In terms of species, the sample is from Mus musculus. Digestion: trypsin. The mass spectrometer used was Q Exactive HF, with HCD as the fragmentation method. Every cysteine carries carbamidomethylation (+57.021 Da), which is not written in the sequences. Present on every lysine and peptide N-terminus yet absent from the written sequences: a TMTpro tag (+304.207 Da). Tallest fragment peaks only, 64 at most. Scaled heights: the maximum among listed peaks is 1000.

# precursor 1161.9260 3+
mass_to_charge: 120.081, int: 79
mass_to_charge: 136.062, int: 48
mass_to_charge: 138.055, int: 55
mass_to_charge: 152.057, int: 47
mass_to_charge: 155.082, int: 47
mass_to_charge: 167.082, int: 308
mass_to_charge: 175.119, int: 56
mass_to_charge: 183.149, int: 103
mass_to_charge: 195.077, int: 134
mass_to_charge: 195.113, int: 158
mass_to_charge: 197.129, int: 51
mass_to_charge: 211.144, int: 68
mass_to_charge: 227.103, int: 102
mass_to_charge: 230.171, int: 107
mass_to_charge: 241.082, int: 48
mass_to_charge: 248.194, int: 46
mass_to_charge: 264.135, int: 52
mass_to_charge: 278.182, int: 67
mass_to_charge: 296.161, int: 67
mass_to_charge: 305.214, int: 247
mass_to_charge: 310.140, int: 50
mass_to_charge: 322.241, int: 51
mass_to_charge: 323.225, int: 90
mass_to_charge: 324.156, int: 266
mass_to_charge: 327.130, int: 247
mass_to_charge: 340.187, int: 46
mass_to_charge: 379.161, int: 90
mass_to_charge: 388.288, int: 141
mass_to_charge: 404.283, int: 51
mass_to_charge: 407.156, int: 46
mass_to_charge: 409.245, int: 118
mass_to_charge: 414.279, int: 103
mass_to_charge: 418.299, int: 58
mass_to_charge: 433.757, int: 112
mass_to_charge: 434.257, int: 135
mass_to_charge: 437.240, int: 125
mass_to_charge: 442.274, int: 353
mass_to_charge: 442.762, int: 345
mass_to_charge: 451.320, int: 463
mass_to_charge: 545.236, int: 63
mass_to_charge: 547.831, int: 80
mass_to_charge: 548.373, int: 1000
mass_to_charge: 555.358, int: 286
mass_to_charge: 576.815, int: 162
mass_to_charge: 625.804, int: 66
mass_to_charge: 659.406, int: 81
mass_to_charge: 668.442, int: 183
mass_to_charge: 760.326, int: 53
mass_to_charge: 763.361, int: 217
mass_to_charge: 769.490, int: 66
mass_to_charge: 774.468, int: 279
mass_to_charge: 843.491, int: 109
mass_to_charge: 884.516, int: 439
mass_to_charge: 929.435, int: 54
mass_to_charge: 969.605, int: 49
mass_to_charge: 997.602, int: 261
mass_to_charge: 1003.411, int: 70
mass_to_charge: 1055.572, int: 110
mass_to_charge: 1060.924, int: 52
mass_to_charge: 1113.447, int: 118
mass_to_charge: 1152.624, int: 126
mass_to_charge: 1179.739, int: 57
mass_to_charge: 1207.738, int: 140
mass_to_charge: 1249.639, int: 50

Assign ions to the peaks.
451.320 y_1 +K
548.373 y_2 +P
774.468 y_4 +PE
625.804 y_8²⁺
442.274 b_1 +H
555.358 b_2 +L
278.182 b_2²⁺
668.442 b_3 +L
769.490 b_4 +T
884.516 b_5 +D
442.762 b_5²⁺
997.602 b_6 +L
547.831 b_7²⁺ +P
1207.738 b_8 +L
659.406 y_3-H2O
843.491 y_5-H3PO4
1055.572 y_7-H3PO4
1152.624 y_8-H3PO4
576.815 y_8-H3PO4²⁺
433.757 b_5-H2O²⁺
414.279 a_1
969.605 a_6
1179.739 a_8
155.082 int PG
183.149 int LP-CO
195.113 int PP
211.144 int LP
227.103 int PE
310.140 int PPD
324.156 int PPE
327.130 int PGGD
340.187 int PEL
437.240 int LPPE
305.214 whole tag

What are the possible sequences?
HLLTDLPLPPELPGGDPS[Phospho]PPDS[Phospho]PEPK (prob. 90%)

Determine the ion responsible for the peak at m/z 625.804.
What appears at m/z 625.804 is y_8²⁺, namely the last 8 residues (PPDSPEPK), charge 2+.

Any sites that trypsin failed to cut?
Missed sites: 0.

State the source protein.
Cyclin-dependent kinase 12 (Cdk12, Q14AX6), residues 660 to 685.

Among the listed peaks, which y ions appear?
y1, y2, y4 and y8.